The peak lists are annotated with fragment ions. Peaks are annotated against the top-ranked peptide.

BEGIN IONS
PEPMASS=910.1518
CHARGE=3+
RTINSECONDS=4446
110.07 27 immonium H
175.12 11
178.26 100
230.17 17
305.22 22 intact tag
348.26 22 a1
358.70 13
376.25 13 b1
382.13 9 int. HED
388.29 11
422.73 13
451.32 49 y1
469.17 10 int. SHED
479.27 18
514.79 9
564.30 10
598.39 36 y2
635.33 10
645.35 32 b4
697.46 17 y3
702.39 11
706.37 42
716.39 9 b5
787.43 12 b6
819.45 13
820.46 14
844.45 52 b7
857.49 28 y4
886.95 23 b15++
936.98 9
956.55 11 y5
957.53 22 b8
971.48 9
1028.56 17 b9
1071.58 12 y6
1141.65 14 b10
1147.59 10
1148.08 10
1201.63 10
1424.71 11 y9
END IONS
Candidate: (tmtpro)-AGPDAAGIALYSHEDVC(cam)VFK(tmtpro)
ID confidence: 99%
Modifications: a TMTpro tag on the N-terminus, carbamidomethylation on C17 and a TMTpro tag on K20
Formula: C110[13C]14H192N26[15N]4O36S
Theoretical neutral mass: 2727.4187 Da
Mass error: +5.4 ppm
Share of listed intensity explained: 57%
Bond coverage: 15 of 19
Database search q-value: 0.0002
Protein match: Histone-arginine methyltransferase CARM1 (Carm1, Q9WVG6)
Protein positions: 63-82
Protein's organism: Mus musculus
Measured neutral mass: 2727.434 Da

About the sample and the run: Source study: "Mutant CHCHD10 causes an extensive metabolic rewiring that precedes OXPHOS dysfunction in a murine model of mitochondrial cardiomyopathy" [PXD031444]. This sample is of Mus musculus origin. The protein sample was treated with trypsin for digestion. Recorded with HCD fragmentation (instrument: Orbitrap Fusion Lumos).